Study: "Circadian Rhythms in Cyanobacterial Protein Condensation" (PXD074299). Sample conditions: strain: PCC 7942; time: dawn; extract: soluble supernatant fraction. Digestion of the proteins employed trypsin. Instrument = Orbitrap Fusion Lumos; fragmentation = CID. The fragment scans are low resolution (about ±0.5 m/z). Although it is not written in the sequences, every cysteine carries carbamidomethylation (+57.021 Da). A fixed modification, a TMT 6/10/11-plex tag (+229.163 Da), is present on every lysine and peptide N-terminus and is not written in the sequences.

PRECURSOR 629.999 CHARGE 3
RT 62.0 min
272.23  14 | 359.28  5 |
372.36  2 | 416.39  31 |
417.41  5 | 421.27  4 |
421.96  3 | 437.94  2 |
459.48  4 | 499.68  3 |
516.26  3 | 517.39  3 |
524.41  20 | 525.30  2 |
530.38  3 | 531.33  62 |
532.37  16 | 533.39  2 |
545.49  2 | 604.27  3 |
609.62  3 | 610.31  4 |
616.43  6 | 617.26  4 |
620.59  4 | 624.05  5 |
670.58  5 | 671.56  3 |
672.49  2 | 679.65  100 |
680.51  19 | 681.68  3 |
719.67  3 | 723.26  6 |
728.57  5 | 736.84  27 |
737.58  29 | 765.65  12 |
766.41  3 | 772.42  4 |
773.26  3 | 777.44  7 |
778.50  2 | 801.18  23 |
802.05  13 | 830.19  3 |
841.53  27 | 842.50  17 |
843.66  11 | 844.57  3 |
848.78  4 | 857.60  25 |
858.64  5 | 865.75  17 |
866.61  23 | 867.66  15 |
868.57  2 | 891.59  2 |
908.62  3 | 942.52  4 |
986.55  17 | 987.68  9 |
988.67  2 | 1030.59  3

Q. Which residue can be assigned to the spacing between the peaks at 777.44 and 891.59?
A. The gap amounts to 114.15; the matching residue is asparagine (N) at residue mass 114.04.

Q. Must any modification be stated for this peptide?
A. No, there is none to report.

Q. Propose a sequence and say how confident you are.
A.
* EGDVFNRPQAEAGLR [confident]

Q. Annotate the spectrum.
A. 359.28 [b1]; 416.39 [y4 or b2]; 421.27 [y8(2+)]; 524.41 [b7(2+)]; 531.33 [b3]; 532.37 [b3 13C]; 545.49 [y5]; 616.43 [y6]; 679.65 [y12(2+)]; 736.84 [b11(2+) or y13(2+)]; 765.65 [y14(2+)]; 772.42 [b12(2+)]; 777.44 [b5]; 778.50 [b5 13C]; 801.18 [b13(2+)]; 841.53 [y8]; 842.50 [y8 13C]; 857.60 [b14(2+)]; 891.59 [b6]; 1030.59 [b7-NH3]

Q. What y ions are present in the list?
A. y5, y6, y8, y12 and y14.

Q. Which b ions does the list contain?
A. b1, b3, b5, b6, b7, b12, b13 and b14.

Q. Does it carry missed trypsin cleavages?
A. Missed cleavages: none.

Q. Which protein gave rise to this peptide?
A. Outer envelope membrane protein (Synpcc7942_0928, Q31PR1), residues 310 to 324 (not unique: other genes encoding it, 1).